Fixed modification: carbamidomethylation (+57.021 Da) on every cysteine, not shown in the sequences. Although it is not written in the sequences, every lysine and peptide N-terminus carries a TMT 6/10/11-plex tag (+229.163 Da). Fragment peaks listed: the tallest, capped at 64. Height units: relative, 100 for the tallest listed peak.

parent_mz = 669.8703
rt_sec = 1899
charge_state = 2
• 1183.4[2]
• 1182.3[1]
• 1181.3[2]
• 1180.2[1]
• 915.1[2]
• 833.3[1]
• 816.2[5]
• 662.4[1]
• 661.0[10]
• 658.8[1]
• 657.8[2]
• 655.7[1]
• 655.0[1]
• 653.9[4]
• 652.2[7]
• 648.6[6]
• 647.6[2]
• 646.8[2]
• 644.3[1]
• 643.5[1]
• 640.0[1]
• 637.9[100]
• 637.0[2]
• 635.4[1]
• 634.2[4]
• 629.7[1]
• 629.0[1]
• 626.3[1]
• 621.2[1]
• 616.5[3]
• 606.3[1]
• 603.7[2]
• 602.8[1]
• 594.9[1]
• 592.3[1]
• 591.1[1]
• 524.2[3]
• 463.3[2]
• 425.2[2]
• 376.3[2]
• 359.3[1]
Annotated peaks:
661.0 p-H2O++
Likeliest peptide: M(+15.99)QSEIEK
Confidence: weak
Alternatives: none
Neutral mass: 1337.726 Da

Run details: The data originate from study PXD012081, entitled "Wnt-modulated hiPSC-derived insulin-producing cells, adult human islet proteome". Sampled organism(s): Homo sapiens. Conditions of this sample: run type: fraction series; material: hiPSC-derived pancreatic endocrine cells and adult pancreatic islets (mixed in TMT pool); extract: basic pH reversed-phase peptide fraction. Cleaved with trypsin. Which instrument and fragmentation? Orbitrap Fusion and CID. MS2 resolution: low (0.5 m/z tolerance).